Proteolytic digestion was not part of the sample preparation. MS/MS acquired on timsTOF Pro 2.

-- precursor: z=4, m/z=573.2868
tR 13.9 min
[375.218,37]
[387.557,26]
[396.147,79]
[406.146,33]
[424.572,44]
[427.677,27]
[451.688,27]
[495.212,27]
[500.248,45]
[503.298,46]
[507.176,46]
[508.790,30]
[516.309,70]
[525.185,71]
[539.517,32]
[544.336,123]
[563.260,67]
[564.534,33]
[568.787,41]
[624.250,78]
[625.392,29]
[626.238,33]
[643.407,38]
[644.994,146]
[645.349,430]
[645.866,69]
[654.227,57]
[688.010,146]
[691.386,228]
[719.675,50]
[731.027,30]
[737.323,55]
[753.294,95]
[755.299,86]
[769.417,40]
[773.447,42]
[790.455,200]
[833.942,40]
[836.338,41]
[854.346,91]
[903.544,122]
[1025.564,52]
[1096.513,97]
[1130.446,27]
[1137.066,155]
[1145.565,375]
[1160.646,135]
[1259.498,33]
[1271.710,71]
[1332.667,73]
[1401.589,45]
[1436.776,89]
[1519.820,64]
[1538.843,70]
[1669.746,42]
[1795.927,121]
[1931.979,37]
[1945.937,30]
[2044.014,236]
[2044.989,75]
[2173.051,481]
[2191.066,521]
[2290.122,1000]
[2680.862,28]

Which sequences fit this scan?
VEEHEETFEEKLVSTKKVE
Confidence in the match: 0.99
Also possible: none

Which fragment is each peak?
375.218 → y3
387.557 → y10^3
396.147 → int EEH
427.677 → b7^2
495.212 → b4
503.298 → y4
516.309 → y9^2
525.185 → int EEHE
568.787 → prec-H2O^4
624.250 → b5
644.994 → y16^3
645.349 → y11^2
688.010 → y17^3
691.386 → y6
731.027 → y18^3
753.294 → b6
769.417 → y13^2
773.447 → y7-NH3
790.455 → y7
833.942 → y14^2
836.338 → b7-H2O
854.346 → b7
903.544 → y8
1130.446 → b9
1145.565 → prec^2
1160.646 → y10
1259.498 → b10
1271.710 → y11-H2O
1436.776 → y12
1519.820 → y13-H2O
1669.746 → b14-NH3
1795.927 → y15
2044.014 → b17
2044.989 → y17-NH3
2173.051 → y18-H2O
2191.066 → y18
2290.122 → prec

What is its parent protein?
Neurofilament medium polypeptide (Nefm, P12839), residues 813 to 831.

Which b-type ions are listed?
b4, b5, b6, b7, b9, b10 and b17.

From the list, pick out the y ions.
y3, y4, y6, y7, y8, y9, y10, y11, y12, y13, y14, y15, y16, y17 and y18.